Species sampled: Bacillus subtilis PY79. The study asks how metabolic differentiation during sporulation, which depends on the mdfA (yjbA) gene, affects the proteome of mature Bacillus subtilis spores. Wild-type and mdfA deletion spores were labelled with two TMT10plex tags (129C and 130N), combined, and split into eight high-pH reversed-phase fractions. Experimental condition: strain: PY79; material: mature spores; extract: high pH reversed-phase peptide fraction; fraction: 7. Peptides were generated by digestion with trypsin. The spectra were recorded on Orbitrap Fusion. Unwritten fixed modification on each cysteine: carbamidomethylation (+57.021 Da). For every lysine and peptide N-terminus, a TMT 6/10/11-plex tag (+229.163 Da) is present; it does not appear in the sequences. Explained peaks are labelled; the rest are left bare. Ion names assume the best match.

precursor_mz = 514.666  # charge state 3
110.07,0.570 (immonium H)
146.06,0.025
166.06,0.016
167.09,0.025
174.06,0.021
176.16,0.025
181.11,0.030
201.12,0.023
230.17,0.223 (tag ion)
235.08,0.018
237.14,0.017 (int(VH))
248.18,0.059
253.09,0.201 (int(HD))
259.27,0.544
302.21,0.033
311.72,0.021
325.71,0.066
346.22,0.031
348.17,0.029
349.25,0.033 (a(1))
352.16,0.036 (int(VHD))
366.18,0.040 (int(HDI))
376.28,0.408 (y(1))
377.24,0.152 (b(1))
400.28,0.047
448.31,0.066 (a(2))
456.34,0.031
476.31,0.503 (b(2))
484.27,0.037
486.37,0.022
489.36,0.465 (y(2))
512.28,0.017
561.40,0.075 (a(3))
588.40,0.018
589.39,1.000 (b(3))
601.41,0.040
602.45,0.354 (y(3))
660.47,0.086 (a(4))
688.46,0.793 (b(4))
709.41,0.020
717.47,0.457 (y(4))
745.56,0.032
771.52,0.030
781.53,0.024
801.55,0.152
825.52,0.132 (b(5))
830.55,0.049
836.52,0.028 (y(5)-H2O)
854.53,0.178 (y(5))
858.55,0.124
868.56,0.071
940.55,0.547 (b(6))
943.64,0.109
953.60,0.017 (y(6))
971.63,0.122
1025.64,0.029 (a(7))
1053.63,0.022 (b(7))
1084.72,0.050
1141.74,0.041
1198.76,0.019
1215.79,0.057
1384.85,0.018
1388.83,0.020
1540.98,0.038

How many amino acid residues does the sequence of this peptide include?
9 residues in total.

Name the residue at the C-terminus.
It is lysine (K).

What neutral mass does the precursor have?
The neutral mass is 1540.976 Da, from (m/z − 1.00728) × 3.

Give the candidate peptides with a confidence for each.
FVLVHDIIK
Match probability: 99%

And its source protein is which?
Cysteine--tRNA ligase (cysS, Q06752), residues 274 to 282.

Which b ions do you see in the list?
b1, b2, b3, b4, b5, b6 and b7.

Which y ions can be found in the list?
y1, y2, y3, y4, y5 and y6.

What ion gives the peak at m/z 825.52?
Peak m/z 825.52 -> b(5): the first 5 residues (FVLVH), charge 1+.